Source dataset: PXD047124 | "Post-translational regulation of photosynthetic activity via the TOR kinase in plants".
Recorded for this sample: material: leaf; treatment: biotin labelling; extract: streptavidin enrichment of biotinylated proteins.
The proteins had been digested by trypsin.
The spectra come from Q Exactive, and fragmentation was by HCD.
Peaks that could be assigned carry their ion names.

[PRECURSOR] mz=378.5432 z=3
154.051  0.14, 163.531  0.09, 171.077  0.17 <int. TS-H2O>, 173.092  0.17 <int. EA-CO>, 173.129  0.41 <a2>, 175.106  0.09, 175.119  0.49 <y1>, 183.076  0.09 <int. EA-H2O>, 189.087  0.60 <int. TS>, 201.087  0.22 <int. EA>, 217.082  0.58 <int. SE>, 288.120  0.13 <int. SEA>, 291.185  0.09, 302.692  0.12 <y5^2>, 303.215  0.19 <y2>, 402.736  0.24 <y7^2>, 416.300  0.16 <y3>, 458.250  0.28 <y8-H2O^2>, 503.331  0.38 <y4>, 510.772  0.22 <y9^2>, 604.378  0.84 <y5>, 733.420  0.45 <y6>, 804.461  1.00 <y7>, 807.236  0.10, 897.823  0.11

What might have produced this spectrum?
ISEAETSIKR
Estimated confidence: confident
Could also be: nothing close

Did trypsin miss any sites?
Yes: after K9 (1 in all).

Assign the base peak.
m/z 804.461, ion y7, the last 7 residues (AETSIKR), charge 1+.